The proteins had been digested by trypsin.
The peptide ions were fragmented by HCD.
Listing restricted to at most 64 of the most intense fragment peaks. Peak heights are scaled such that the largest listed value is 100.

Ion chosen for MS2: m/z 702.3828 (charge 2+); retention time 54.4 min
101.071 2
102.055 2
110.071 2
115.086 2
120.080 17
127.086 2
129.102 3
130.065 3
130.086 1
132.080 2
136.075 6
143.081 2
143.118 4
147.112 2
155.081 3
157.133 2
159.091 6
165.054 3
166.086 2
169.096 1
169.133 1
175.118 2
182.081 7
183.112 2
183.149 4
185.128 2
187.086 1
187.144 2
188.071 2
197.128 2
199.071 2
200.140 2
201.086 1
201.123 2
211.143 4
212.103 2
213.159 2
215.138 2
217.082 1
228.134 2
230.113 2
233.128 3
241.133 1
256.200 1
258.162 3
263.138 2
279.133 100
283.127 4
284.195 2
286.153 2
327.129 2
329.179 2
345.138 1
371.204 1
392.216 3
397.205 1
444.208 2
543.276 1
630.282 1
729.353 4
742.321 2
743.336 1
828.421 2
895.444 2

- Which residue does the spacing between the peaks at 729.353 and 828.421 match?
  The two peaks differ by 99.068; this matches valine (V), residue mass 99.068.

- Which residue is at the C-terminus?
  The residue is tyrosine (Y).

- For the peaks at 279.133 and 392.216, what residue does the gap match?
  The separation is 113.083, consistent with leucine or isoleucine (L/I) at residue mass 113.084.

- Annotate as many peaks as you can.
  y(1) at 182.081, y(2) at 279.133, y(3) at 392.216, b(2) at 286.153, b(5) at 630.282, b(6) at 729.353, b(7) at 828.421, a(2) at 258.162, internal LA-28 at 157.133, internal LP-28 at 183.149, internal LA at 185.128, internal DT-18 at 199.071, internal QV-28 at 200.140, internal LP at 211.143, internal TQ-18 at 212.103, internal VL at 213.159, internal DT at 217.082, internal QV at 228.134, internal TQ at 230.113, internal VLA at 284.195, internal DTQ-18 at 327.129, internal TQV at 329.179, internal DTQ at 345.138, internal VDTQ at 444.208, imm. Q at 101.071, imm. Y at 136.075, imm. W at 159.091

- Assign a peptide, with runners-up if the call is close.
  WVDTQVVLALPY
Match confidence: 99%
Alternatives: none close

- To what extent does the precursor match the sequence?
  Error +1.0 ppm vs. calculated m/z 702.3821.

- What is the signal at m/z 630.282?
  m/z 630.282 = b(5); the first 5 residues (WVDTQ), charge 1+.